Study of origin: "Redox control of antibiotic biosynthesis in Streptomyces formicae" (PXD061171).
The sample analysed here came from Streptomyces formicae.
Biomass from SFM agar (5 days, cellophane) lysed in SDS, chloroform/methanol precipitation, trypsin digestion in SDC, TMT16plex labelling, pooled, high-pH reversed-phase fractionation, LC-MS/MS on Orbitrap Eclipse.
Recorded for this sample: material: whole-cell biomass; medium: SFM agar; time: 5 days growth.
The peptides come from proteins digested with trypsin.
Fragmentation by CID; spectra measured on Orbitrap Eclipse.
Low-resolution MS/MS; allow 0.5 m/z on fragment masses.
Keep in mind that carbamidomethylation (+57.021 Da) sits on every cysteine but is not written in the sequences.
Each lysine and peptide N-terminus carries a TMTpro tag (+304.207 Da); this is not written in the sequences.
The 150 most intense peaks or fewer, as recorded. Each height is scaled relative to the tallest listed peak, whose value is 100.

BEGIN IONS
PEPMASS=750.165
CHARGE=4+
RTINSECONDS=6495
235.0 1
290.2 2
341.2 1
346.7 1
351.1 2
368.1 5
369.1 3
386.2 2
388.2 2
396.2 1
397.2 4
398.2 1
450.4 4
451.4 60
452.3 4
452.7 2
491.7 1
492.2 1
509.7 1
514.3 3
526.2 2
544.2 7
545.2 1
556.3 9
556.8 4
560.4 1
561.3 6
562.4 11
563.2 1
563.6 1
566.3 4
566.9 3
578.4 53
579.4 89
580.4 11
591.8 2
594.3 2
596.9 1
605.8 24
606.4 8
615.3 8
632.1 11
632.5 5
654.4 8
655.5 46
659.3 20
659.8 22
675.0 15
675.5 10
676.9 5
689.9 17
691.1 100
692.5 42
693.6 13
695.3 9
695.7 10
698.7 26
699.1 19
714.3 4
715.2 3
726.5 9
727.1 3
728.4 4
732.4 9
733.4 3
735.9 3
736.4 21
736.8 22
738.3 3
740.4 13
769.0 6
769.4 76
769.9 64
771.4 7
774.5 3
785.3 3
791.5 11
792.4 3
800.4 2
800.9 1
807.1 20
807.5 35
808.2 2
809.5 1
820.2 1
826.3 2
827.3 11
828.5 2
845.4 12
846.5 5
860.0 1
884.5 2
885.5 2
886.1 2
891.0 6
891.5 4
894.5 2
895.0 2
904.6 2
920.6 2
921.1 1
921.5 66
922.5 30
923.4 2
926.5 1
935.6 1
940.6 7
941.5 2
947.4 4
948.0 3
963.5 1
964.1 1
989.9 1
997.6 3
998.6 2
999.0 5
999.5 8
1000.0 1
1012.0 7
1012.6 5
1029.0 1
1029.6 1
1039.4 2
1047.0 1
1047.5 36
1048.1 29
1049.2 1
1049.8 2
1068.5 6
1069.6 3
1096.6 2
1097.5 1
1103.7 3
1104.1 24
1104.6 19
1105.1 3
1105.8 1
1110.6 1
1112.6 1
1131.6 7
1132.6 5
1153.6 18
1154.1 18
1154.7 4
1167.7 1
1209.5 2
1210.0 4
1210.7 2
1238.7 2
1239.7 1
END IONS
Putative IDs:
1. HDVDPNEVVAVGDEIEALVLQK, 99%
Formula: C120[13C]14H219N29[15N]4O43; Share of listed intensity explained: 39%; Order taken from the database: H1-D4, P5-E7, D13-E14, I15-A17
Fragment assignments: 451.4 = y1 | 452.3 = y1 M+1 | 556.3 = b7++ | 561.3 = y2-H2O | 562.4 = y2-NH3 | 563.2 = y2-NH3 M+1 | 579.4 = y2 | 580.4 = y2 M+1 | 605.8 = b8++ | 655.5 = b9++ | 675.5 = y3-NH3 | 691.1 = b10++ | 692.5 = y3 | 693.6 = y3 M+1 | 740.4 = b11++ | 769.0 = b12++ | 771.4 = b4 | 791.5 = y4 | 792.4 = y4 M+1 | 845.4 = y13++ | 891.0 = b14++ | 894.5 = y14++ | 904.6 = y5 | 1047.5 = b17++ | 1104.1 = b18++ | 1154.1 = b19++ | 1210.7 = b8